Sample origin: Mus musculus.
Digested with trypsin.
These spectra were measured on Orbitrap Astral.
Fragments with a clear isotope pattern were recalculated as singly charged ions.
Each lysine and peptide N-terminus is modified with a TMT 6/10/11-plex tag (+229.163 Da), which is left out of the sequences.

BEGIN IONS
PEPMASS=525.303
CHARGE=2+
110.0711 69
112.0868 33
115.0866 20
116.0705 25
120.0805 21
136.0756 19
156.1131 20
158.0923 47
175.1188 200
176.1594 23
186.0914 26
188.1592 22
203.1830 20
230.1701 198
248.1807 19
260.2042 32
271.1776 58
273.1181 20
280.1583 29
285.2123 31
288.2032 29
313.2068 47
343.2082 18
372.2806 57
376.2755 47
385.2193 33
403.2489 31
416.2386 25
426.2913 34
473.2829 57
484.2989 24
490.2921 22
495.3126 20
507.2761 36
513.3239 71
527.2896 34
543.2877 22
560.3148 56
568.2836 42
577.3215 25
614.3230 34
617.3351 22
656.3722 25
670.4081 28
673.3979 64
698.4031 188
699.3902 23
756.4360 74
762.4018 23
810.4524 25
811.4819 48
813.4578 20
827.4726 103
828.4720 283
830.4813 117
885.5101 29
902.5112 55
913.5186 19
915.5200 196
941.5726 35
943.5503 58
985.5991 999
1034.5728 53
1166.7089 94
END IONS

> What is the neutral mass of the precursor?
By the relation M = (m/z − 1.00728) × 2, M is 1048.591 Da.

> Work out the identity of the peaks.
- y1+, 175.1188
- y2+, 288.2032
- y4+, 473.2829
- y5+, 560.3148
- y6+, 673.3979
- b2+, 490.2921
- b3+, 577.3215
- b5+, 762.4018
- y1-NH3+, 158.0923
- y2-NH3+, 271.1776
- y3-NH3+, 385.2193
- y5-NH3+, 543.2877
- y6-NH3+, 656.3722
- b2-CH4SO+, 426.2913
- b3-CH4SO+, 513.3239
- b5-CH4SO+, 698.4031
- b6-CH4SO+, 811.4819
- immonium R-NH3, 112.0868
- intact tag, 230.1701

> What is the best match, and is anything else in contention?
M[+15.9949]LSANIR, 0.99

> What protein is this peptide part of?
Clathrin heavy chain 1 (Cltc, Q68FD5), residues 670 to 676; it is shared, with other genes numbering 1.

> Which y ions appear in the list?
y1, y2, y4, y5 and y6.

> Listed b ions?
b2, b3 and b5.